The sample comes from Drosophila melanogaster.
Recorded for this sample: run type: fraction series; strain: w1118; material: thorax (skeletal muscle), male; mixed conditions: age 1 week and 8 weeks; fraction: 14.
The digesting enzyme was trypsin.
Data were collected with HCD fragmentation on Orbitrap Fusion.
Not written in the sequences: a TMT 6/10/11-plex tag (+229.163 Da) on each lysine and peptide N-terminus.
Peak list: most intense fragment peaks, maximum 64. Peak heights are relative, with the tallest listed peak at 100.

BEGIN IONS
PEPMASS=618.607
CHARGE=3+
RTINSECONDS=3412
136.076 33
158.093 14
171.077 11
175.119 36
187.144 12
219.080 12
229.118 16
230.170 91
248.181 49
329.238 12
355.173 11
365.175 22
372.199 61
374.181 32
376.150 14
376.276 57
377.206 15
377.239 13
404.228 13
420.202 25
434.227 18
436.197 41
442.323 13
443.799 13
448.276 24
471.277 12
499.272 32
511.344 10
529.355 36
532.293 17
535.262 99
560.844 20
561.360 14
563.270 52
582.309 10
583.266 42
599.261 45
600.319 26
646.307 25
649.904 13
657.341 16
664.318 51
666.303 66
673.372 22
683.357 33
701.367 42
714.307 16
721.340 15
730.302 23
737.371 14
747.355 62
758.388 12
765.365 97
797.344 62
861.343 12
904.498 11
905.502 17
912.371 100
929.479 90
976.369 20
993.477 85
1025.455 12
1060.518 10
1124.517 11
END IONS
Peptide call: M(ox)GETTIDMMYGGM(ox)R [0.50]; M(ox)GETTIDMM(ox)YGGMR [0.35]; M(ox)GETTIDM(ox)MYGGMR [0.10]
Positional isomers that this scan does not fully resolve.
Fragment ions (top candidate): 136.076 -> Imm-Y, 158.093 -> y1-NH3, 175.119 -> y1, 230.170 -> whole tag, 372.199 -> y4-CH4SO, 377.206 -> b1, 434.227 -> b2, 436.197 -> y4, 499.272 -> b3-CH4SO, 535.262 -> y5-CH4SO, 563.270 -> b3, 599.261 -> y5, 600.319 -> b4-CH4SO, 646.307 -> b4-H2O, 664.318 -> b4, 666.303 -> y6-CH4SO, 701.367 -> b5-CH4SO, 730.302 -> y6, 737.371 -> a5, 747.355 -> b5-H2O, 765.365 -> b5, 797.344 -> y7-CH4SO, 861.343 -> y7, 912.371 -> y8-CH4SO, 929.479 -> b7-CH4SO, 976.369 -> y8, 993.477 -> b7, 1025.455 -> y9-CH4SO, 1060.518 -> b8-CH4SO, 1124.517 -> b8